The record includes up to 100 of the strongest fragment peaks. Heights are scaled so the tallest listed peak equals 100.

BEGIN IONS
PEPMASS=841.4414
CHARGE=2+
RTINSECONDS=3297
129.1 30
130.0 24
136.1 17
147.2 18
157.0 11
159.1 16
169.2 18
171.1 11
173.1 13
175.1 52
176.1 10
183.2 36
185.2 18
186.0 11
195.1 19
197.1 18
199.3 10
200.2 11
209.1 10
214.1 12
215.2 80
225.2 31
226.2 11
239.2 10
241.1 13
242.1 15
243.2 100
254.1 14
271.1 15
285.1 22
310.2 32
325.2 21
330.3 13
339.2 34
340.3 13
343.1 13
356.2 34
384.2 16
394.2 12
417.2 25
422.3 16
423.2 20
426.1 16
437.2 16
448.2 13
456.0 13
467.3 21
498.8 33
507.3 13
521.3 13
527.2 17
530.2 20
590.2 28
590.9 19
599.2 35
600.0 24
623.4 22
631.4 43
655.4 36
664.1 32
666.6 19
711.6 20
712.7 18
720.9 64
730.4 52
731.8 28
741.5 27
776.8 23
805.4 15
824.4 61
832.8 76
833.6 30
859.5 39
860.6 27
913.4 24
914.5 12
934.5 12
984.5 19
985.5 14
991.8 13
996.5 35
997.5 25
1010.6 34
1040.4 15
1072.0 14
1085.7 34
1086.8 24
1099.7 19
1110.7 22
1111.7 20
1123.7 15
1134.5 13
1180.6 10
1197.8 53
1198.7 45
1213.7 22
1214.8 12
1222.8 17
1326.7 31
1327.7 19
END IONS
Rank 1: ELLESNHEVTLLER
Confidence in the match: secure
PTMs: none | Chemical formula: C72H120N20O26 | Error: -0.0 ppm | Matched intensity: 40% | Order taken from the database: E1-L2, L12-E13
Annotation: 175.1 -> y_1; 215.2 -> a_2; 225.2 -> b_2-H2O; 243.2 -> b_2; 356.2 -> b_3; 417.2 -> y_3; 467.3 -> b_4-H2O; 498.8 -> y_8(2+); 530.2 -> y_4; 599.2 -> y_10(2+); 631.4 -> y_5; 664.1 -> y_11(2+); 730.4 -> y_6; 805.4 -> b_7-H2O; 832.8 -> p-H2O(2+); 859.5 -> y_7; 860.6 -> y_7 iso1; 996.5 -> y_8; 997.5 -> y_8 iso1; 1110.7 -> y_9; 1134.5 -> b_10-H2O; 1180.6 -> y_10-NH3; 1197.8 -> y_10; 1198.7 -> y_10 iso1; 1326.7 -> y_11; 1327.7 -> y_11 iso1

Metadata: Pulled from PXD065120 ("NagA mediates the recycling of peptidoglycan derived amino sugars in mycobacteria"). Species sampled: Mycolicibacterium smegmatis. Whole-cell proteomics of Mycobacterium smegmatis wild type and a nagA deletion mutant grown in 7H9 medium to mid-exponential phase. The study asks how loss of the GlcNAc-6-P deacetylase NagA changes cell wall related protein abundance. The sample: material: whole cells; medium: Middlebrook 7H9; time: mid-exponential phase (OD600 0.8); genotype: wild type. The peptides come from proteins digested with trypsin. What were the spectra measured on? Orbitrap Fusion. Fragment masses are of low resolution, good to about 0.5 m/z.